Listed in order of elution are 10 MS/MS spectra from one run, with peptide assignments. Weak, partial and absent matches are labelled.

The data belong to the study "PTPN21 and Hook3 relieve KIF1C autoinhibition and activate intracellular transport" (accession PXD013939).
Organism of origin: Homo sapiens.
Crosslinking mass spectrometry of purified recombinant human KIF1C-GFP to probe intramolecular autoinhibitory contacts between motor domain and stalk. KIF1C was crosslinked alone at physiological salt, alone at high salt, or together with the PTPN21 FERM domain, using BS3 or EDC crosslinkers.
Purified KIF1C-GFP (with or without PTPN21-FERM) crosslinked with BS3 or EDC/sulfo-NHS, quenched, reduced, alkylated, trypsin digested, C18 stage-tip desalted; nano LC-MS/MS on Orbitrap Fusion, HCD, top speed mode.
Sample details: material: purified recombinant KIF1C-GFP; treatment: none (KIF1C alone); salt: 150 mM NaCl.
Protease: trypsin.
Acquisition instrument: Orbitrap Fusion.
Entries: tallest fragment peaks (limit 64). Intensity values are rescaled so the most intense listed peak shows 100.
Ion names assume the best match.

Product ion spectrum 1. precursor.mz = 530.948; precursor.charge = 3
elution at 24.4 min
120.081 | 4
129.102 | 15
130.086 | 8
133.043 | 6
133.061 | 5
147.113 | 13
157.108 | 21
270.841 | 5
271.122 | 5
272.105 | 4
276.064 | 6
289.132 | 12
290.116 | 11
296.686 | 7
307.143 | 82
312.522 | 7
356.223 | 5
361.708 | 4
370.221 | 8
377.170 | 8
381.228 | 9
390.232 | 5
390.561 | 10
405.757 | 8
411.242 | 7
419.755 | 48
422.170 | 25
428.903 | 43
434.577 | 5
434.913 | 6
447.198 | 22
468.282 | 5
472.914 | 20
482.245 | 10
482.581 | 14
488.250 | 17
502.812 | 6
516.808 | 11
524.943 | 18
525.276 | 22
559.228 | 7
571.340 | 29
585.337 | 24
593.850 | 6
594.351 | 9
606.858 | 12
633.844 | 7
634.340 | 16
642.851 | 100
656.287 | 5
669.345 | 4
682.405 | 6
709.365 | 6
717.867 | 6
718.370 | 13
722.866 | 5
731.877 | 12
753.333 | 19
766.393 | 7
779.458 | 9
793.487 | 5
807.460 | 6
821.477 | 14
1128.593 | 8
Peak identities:
- y1 +K, 147.113
- y2 +C(cam), 307.143
- y3 +D, 422.170
- y4 +H, 559.228
- y5 +P, 656.287
- y6 +P, 753.333
- y6(2+), 377.170
- y11(2+), 669.345
- y12(2+) +P, 717.867
- b5(2+), 296.686
- b6(2+) +F, 370.221
- b7(2+) +V, 419.755
- b8(2+) +P, 468.282
- b9(2+) +P, 516.808
- b10(2+) +H, 585.337
- b11(2+) +D, 642.851
- b12(2+) +C(cam), 722.866
- y1-H2O, 129.102
- y1-NH3, 130.086
- y2-H2O, 289.132
- y2-NH3, 290.116
- b6-NH3(2+), 361.708
- b7-NH3, 821.477
- b7-NH3(2+), 411.242
- b11-H2O(2+), 633.844
- b11-NH3(2+), 634.340
- prec-H2O(3+), 524.943
- prec-NH3(3+), 525.276
- internal-DC(cam), 276.064
- internal-PPHD, 447.198
- internal-PPAR(me)FV, 682.405
- imm(F), 120.081
- imm(C(cam)), 133.043
Rank 1: RPPAR(me)FVPPHDC(cam)K
Match probability: 85%
Other candidates: none close

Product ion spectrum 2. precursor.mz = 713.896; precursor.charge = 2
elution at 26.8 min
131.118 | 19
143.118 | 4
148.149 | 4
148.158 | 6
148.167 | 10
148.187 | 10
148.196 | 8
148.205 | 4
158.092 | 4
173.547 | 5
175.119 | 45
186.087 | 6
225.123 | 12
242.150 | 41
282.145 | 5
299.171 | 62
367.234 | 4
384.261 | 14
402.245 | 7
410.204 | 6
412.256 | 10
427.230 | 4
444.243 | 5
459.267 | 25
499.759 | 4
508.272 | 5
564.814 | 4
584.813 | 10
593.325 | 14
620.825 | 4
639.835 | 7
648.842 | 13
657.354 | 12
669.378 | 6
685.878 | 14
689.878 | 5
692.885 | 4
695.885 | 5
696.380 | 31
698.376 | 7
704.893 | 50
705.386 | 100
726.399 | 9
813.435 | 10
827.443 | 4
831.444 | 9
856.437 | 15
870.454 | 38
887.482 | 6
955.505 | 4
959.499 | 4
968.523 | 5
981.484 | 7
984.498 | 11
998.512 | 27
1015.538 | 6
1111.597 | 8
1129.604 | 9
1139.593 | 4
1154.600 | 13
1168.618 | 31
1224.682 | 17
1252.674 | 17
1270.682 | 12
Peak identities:
- y1 +R, 175.119
- y4 +GGL, 402.245
- y5 +G, 459.267
- y10, 887.482
- y10(2+), 444.243
- y11 +Q, 1015.538
- y11(2+), 508.272
- y12(2+) +L, 564.814
- y13(2+) +G, 593.325
- y14(2+) +Q, 657.354
- b2 +LQ, 242.150
- b3 +G, 299.171
- b4 +L, 412.256
- b10, 968.523
- b13 +GGG, 1139.593
- b14 +L, 1252.674
- y1-NH3, 158.092
- y7-NH3, 669.378
- y8-NH3, 726.399
- y9-NH3, 813.435
- y10-NH3, 870.454
- y11-NH3, 998.512
- y11-NH3(2+), 499.759
- y12-NH3, 1111.597
- y13-NH3, 1168.618
- y13-NH3(2+), 584.813
- y14-NH3(2+), 648.842
- b2-NH3, 225.123
- b3-NH3, 282.145
- a4, 384.261
- a14, 1224.682
- prec-H2O(2+), 704.893
- prec-NH3(2+), 705.386
- internal-QG, 186.087
- internal-QGLQ, 427.230
Rank 1: LQGLQGSGGR(me)GGGLR
Match probability: 90%
Other candidates: none close

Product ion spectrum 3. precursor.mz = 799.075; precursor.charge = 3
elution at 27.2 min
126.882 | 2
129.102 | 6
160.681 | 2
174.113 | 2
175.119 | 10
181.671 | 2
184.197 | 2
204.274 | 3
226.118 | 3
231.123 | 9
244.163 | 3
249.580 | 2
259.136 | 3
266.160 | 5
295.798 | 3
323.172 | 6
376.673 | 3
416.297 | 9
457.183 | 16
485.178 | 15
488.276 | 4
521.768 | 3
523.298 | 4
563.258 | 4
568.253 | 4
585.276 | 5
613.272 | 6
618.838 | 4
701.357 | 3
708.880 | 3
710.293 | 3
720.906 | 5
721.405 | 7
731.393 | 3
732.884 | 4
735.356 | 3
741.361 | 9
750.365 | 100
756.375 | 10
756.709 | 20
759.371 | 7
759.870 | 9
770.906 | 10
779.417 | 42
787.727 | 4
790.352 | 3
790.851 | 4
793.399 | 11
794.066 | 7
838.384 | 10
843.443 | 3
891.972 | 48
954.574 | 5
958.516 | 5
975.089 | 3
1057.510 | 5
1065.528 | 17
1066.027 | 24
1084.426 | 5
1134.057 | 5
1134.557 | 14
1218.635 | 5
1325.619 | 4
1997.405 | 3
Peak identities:
- y1 +R, 175.119
- y5, 523.298
- y9(2+), 488.276
- y14(2+), 779.417
- y15(2+) +Q, 843.443
- y16(2+) +P, 891.972
- y19(2+) +N(-nh3)SY, 1065.528
- y20(2+) +H, 1134.057
- y20(3+), 756.375
- b2 +KH, 266.160
- b5 +N(-nh3)SY, 613.272
- b7 +PQ, 838.384
- y9-NH3, 958.516
- y11-NH3, 1218.635
- y14-NH3(2+), 770.906
- a5, 585.276
- prec-NH3(3+), 793.399
- internal-PQ, 226.118
- internal-PQP, 323.172
- internal-HN(-nh3)SY, 485.178
- y20(3+) M+1, 756.709
- y19(2+) M+1, 1066.027
Rank 1: KHN(-nh3)SYPQPPQPYPAQRPPGPR
Match probability: 40%
Other candidates: none close

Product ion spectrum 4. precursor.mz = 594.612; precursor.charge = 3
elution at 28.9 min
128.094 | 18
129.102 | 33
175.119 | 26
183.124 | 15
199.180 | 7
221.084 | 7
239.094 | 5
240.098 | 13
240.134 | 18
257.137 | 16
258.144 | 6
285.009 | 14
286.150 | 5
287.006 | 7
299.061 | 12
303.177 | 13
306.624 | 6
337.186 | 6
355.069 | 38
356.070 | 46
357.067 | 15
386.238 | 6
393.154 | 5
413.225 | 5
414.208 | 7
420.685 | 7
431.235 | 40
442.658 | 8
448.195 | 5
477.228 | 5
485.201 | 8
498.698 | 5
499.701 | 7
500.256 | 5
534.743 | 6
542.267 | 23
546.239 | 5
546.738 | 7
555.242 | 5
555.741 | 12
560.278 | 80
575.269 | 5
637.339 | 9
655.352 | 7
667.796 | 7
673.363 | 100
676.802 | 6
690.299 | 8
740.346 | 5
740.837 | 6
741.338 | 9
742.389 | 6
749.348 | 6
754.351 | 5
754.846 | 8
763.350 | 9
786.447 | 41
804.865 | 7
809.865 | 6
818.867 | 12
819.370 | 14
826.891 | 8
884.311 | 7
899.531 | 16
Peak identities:
- y1 +R, 175.119
- y2 +Q, 303.177
- y3 +Q, 431.235
- y4 +E, 560.278
- y5 +L, 673.363
- y5(2+), 337.186
- y6 +L, 786.447
- y7 +L, 899.531
- b2 +KE, 258.144
- b3 +K, 386.238
- b8(2+), 498.698
- b9(2+) +L, 555.242
- y2-NH3, 286.150
- y3-H2O, 413.225
- y3-NH3, 414.208
- y4-H2O, 542.267
- y5-H2O, 655.352
- b2-H2O, 240.134
- b9-H2O(2+), 546.239
- b11-NH3(2+), 667.796
- b9-H2O(2+) M+1, 546.738
Rank 1: KEKEEADLLLEQQR, carrying an iron(III) ion in place of three protons (+52.911 Da) at an undetermined site
Match probability: 90%
Other candidates: none close

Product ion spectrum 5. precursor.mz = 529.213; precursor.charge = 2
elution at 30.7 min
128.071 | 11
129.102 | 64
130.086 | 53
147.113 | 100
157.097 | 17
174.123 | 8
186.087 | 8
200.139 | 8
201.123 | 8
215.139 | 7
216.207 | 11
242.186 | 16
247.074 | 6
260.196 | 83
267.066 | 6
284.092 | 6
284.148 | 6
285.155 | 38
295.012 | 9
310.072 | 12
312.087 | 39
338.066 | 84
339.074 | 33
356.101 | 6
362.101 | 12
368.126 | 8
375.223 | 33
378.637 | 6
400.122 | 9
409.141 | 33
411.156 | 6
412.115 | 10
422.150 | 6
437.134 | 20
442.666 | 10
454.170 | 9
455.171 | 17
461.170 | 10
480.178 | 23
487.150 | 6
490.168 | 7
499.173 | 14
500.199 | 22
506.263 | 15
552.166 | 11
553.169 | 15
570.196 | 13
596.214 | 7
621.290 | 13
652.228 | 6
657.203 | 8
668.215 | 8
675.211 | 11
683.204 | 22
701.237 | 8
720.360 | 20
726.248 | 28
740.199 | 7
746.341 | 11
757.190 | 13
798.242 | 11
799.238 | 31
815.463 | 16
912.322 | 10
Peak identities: -
Rank 1: unassigned

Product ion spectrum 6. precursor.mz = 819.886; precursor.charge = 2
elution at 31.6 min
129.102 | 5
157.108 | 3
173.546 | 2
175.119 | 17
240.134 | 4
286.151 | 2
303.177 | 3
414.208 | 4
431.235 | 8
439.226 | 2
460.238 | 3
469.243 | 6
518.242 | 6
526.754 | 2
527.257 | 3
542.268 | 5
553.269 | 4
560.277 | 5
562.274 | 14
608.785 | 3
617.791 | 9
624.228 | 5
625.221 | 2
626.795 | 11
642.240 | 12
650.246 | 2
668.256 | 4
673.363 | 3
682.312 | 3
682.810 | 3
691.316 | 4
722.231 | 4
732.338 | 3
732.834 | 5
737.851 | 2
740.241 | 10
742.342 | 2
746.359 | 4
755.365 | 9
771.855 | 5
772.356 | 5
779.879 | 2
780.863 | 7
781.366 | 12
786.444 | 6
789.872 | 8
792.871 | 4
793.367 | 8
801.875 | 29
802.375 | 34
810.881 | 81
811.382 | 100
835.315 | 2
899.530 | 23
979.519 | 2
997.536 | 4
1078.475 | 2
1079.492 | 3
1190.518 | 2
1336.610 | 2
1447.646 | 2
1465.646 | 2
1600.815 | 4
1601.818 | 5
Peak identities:
- y1 +R, 175.119
- y2 +Q, 303.177
- y3 +Q, 431.235
- y4 +E, 560.277
- y5 +L, 673.363
- y6 +L, 786.444
- y7 +L, 899.530
- y8(2+) +D(ca), 526.754
- y9(2+) +A, 562.274
- y10(2+) +E, 626.795
- y11(2+) +E, 691.316
- y12(2+) +K, 755.365
- b6, 740.241
- b9 +LLL, 1079.492
- b12(2+) +EQQ, 732.834
- y1-H2O, 157.108
- y2-NH3, 286.151
- y3-NH3, 414.208
- y4-H2O, 542.268
- y8-NH3(2+), 518.242
- y9-H2O(2+), 553.269
- y10-H2O(2+), 617.791
- y11-H2O(2+), 682.312
- y12-H2O(2+), 746.359
- b2-H2O, 240.134
- b6-H2O, 722.231
- b7-H2O, 835.315
- b10-H2O, 1190.518
- prec-H2O(2+), 810.881
- y8(2+) M+1, 527.257
- y11-H2O(2+) M+1, 682.810
- prec-H2O(2+) M+1, 811.382
Rank 1: EKEEADLLLEQQR with a calcium ion in place of two protons (+37.947 Da) (unlocalised)
Match probability: 90%
Other candidates: none close

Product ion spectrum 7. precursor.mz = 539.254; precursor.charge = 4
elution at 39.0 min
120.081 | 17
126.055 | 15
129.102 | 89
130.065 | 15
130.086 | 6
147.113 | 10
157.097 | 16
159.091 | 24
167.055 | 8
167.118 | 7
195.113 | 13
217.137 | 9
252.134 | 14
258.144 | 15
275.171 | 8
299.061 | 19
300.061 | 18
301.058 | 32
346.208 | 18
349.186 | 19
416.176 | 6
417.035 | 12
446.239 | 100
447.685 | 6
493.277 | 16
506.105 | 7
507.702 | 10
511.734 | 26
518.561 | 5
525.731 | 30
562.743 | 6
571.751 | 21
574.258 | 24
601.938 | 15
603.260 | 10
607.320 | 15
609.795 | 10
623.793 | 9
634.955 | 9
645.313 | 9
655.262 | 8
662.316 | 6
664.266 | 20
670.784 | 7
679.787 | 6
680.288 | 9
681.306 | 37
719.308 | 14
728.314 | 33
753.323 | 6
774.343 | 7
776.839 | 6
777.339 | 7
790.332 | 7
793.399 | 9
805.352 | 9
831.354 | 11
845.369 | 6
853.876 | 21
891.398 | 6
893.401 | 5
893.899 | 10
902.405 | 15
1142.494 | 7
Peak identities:
- y1 +K, 147.113
- y2 +Q, 275.171
- y3 +A, 346.208
- y4 +F, 493.277
- y5 +N, 607.320
- y6 +W, 793.399
- y9 +PVD(ca), 1142.494
- y9(2+), 571.751
- y11(2+) +SE, 679.787
- y12(2+) +P, 728.314
- y13(2+) +P, 776.839
- y14(2+) +G, 805.352
- y15(2+) +P, 853.876
- y16(2+) +P, 902.405
- b2 +GV, 157.097
- y1-NH3, 130.086
- y2-NH3, 258.144
- y9-H2O(2+), 562.743
- y11-H2O(2+), 670.784
- y12-H2O(2+), 719.308
- y15-NH3(2+), 845.369
- y16-H2O(2+), 893.401
- y16-NH3(2+), 893.899
- a2, 129.102
- internal-PP-CO, 167.118
- internal-PP, 195.113
- internal-PPG, 252.134
- internal-PPPG, 349.186
- internal-PPPPG, 446.239
- imm(F), 120.081
- imm(W), 159.091
- y11(2+) M+1, 680.288
- y13(2+) M+1, 777.339
Rank 1: GVPPPPGPPSEPVDWNFAQK + a calcium ion in place of two protons (+37.947 Da) (site open)
Match probability: 90%
Other candidates: none close

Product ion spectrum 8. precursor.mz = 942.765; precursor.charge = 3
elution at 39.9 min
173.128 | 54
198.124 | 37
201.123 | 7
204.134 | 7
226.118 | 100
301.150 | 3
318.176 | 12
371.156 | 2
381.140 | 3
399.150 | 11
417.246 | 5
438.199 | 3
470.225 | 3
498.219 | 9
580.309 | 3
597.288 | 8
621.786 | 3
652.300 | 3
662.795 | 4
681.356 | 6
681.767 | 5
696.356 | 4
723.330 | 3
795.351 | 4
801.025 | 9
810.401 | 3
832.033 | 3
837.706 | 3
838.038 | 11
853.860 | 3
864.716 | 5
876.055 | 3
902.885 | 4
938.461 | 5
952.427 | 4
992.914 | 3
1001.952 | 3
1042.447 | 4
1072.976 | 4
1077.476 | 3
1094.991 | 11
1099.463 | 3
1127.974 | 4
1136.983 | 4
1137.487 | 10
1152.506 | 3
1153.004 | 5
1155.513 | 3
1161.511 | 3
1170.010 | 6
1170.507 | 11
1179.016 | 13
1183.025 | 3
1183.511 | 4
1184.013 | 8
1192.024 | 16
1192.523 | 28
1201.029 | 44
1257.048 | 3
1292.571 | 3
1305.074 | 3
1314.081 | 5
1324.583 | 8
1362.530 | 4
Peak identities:
- y2 +GK, 204.134
- y3 +N, 318.176
- y4 +V, 417.246
- y5 +Y, 580.309
- y6 +T, 681.356
- y7 +E, 810.401
- y9 +GA, 938.461
- y12 +PC(cam)E, 1324.583
- y12(2+), 662.795
- y16(2+), 902.885
- y17(2+) +V, 952.427
- y18(2+) +V, 1001.952
- y20(2+) +GE, 1094.991
- y21(2+) +D, 1152.506
- y22(2+) +P, 1201.029
- y24(3+) +PQ, 876.055
- b2 +SI, 201.123
- y3-NH3, 301.150
- y22-H2O(2+), 1192.024
- y22-NH3(2+), 1192.523
- y24-NH3(2+), 1305.074
- a2, 173.128
- internal-PQ-CO, 198.124
- internal-PQ, 226.118
- internal-PDGE, 399.150
- internal-PQPD, 438.199
- internal-PDGEV, 498.219
- internal-PDGEVV, 597.288
- y21(2+) M+1, 1153.004
Rank 1: SIPQPDGEVVVTLEPC(cam)EGAETYVNGK with a calcium ion in place of two protons (+37.947 Da); the site is not settled
Match probability: 90%
Other candidates: none close

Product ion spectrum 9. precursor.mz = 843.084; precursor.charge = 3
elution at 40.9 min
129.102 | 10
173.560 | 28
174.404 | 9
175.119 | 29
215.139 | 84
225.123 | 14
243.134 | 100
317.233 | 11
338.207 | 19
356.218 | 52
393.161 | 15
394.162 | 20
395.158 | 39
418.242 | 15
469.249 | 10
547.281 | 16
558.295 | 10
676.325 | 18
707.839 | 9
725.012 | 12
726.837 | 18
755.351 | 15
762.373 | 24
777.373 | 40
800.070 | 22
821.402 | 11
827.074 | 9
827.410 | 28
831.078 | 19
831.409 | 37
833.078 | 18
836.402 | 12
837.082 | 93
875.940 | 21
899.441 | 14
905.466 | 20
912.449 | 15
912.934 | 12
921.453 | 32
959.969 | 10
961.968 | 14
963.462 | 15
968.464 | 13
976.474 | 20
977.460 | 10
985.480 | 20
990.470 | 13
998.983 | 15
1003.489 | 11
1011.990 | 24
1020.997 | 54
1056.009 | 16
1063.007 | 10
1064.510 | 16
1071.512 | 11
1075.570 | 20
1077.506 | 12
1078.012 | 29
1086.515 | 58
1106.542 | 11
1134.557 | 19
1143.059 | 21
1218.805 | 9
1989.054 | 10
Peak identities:
- y1 +R, 175.119
- y4 +GSV, 418.242
- y5 +E, 547.281
- y6 +E, 676.325
- y7 +T, 777.373
- y8 +K, 905.466
- y10 +GL, 1075.570
- y16(2+), 836.402
- y18(2+) +GL, 921.453
- y19(2+) +Q, 985.480
- y20(2+) +A, 1020.997
- y21(2+) +M, 1086.515
- y22(2+) +L, 1143.059
- y22(3+), 762.373
- y23(3+) +L, 800.070
- b2 +EL, 243.134
- b3 +L, 356.218
- b5 +MA, 558.295
- b17(2+), 875.940
- y18-H2O(2+), 912.449
- y18-NH3(2+), 912.934
- y19-H2O(2+), 976.474
- y20-H2O(2+), 1011.990
- y21-H2O(2+), 1077.506
- y21-NH3(2+), 1078.012
- y22-NH3(2+), 1134.557
- b2-H2O, 225.123
- b3-H2O, 338.207
- b4-H2O, 469.249
- a2, 215.139
- prec-H2O(3+), 837.082
Rank 1: ELLMAQGLSASALEGLKTEEGSVR with a calcium ion in place of two protons (+37.947 Da) (unlocalised)
Match probability: 90%
Other candidates: none close

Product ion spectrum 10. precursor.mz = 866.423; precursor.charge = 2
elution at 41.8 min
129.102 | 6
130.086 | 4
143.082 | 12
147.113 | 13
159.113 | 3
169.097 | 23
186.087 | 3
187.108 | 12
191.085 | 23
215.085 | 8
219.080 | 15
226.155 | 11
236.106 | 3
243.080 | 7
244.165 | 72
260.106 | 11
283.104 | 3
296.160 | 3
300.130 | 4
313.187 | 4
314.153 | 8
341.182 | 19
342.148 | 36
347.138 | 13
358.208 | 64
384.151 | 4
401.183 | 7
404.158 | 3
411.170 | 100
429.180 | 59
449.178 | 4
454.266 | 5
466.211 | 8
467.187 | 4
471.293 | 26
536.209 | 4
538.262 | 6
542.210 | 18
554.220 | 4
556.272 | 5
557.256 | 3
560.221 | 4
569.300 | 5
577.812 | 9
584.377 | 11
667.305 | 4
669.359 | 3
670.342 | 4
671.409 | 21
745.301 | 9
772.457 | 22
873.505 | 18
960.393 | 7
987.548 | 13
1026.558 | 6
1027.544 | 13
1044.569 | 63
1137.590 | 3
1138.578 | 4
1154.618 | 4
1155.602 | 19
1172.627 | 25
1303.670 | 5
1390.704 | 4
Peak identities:
- y1 +K, 147.113
- y2 +P, 244.165
- y3 +N, 358.208
- y4 +I, 471.293
- y5 +I, 584.377
- y6 +S, 671.409
- y7 +T, 772.457
- y8 +T, 873.505
- y9 +N, 987.548
- y10 +G, 1044.569
- y11 +Q, 1172.627
- y12 +M, 1303.670
- y13 +S, 1390.704
- b2 +C(pyrocam)V, 243.080
- b3 +V, 342.148
- b4 +S, 429.180
- b5 +M, 560.221
- b7 +QG, 745.301
- b9 +NT, 960.393
- y1-H2O, 129.102
- y1-NH3, 130.086
- y2-H2O, 226.155
- y3-NH3, 341.182
- y4-NH3, 454.266
- y10-H2O, 1026.558
- y10-NH3, 1027.544
- y11-H2O, 1154.618
- y11-NH3, 1155.602
- y11-H2O(2+), 577.812
- b4-H2O, 411.170
- b5-H2O, 542.210
- a2, 215.085
- a3, 314.153
- a4, 401.183
- internal-VS-CO, 159.113
- internal-VS-H2O, 169.097
- internal-QG, 186.087
- internal-VS, 187.108
- internal-SM-CO, 191.085
- internal-SM, 219.080
- internal-MQ, 260.106
- internal-QGN, 300.130
- internal-SMQ, 347.138
- internal-SMQG, 404.158
Rank 1: C(pyrocam)VVSMQGNTTSIINPK
Match probability: 75%
Other candidates: none close